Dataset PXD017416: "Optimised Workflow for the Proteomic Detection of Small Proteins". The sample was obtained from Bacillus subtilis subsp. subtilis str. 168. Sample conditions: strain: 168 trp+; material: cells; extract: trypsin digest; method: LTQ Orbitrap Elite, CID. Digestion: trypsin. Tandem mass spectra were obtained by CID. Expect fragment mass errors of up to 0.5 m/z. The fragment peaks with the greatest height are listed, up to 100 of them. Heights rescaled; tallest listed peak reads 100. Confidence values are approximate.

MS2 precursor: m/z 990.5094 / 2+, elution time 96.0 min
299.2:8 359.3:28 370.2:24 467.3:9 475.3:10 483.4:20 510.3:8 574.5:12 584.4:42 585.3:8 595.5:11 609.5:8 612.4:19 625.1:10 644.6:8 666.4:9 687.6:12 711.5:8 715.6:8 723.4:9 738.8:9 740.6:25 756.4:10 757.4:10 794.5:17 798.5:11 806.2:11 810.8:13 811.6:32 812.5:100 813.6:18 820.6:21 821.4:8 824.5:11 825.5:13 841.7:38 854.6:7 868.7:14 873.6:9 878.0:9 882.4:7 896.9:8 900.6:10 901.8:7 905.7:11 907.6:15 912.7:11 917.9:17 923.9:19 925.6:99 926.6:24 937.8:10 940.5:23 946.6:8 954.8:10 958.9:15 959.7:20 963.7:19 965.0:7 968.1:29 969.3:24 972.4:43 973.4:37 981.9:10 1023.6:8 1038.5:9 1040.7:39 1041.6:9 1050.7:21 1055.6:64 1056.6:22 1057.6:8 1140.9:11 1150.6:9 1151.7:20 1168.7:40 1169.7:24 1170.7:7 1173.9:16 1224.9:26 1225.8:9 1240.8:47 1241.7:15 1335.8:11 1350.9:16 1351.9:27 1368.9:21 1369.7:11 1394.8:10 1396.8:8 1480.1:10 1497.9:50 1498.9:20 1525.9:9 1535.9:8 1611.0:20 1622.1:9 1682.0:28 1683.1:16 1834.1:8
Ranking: {"(cam)-LQALEQAEDLPMPKPDK": "85%", "another sequence or form": "15%"}
Chemical formula: C86H142N22O29S
Precursor mass error: +0.4 ppm
Share of listed intensity explained: 58%
Cleavages seen: 14 of 16
Source protein: Iron-sulfur cluster assembly protein SufD (sufD, O32165)
Protein positions: 32-48
Observed mass: 1979.004 Da
Order not shown by the fragments: P13-K14, P15-D16
Ion assignments:
ion	m/z
b2	299.2
y3	359.3
b3	370.2
b4	483.4
y5	584.4
b5-NH3	595.5
b5	612.4
y6	715.6
b6-NH3	723.4
b6	740.6
b7-NH3 or y7-H2O	794.5
y14^2	806.2
b7	811.6
y7	812.5
y7 iso1	813.6
y15^2	841.7
y16^2	905.7
y8	925.6
y8 iso1	926.6
b8	940.5
parent-H2O^2	981.9
b9-NH3	1038.5
y9	1040.7
y9 iso1	1041.6
b9	1055.6
b9 iso1	1056.6
b10-NH3 or y10-H2O	1151.7
b10	1168.7
y10	1169.7
y10 iso1	1170.7
y11	1240.8
y11 iso1	1241.7
y12	1368.9
y12 iso1	1369.7
b12	1396.8
y13	1497.9
y13 iso1	1498.9
y14	1611.0
y15	1682.0
y15 iso1	1683.1
b16	1834.1